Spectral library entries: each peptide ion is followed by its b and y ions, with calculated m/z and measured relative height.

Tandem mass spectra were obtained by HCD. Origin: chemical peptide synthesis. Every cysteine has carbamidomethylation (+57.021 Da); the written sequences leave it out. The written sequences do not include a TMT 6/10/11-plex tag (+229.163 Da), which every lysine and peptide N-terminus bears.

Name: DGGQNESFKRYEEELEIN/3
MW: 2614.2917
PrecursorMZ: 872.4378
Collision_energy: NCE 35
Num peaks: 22
133.061 61 y1
246.145 18 y2
345.197 100 b1
402.219 13 b2
459.240 13 b3
587.299 28 b4
701.342 30 b5
711.375 16 b9^2+
789.425 7 b10^2+
830.384 28 b6
849.949 2 y11^2+
870.957 3 b11^2+
893.465 7 y12^2+
917.416 8 b7
935.478 10 b12^2+
1000.000 16 b13^2+
1064.521 30 b14^2+
1107.547 25 y16^2+
1121.063 13 b15^2+
1136.058 5 y17^2+
1185.584 25 b16^2+
1194.564 3 y9

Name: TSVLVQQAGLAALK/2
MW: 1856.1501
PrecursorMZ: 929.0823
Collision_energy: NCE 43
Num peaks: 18
331.218 98 b1
376.276 71 y1
418.250 76 b2
517.318 96 b3
560.397 26 y3
630.402 100 b4
631.434 32 y4
729.471 39 b5
744.518 5 y5
801.540 13 y6
857.529 17 b6
872.577 13 y7
985.588 11 b7
1056.625 5 b8
1113.646 9 b9
1128.694 2 y9
1226.731 5 b10
1227.762 3 y10

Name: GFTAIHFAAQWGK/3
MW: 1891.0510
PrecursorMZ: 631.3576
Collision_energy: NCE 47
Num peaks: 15
287.192 5 b1
376.276 18 y1
428.748 19 b6^2+
433.297 33 y2
502.282 3 b7^2+
535.308 37 b3
537.800 2 b8^2+
606.345 100 b4
619.377 17 y3
719.429 59 b5
747.435 3 y4
818.472 4 y5
856.488 2 b6
889.509 3 y6
1036.578 1 y7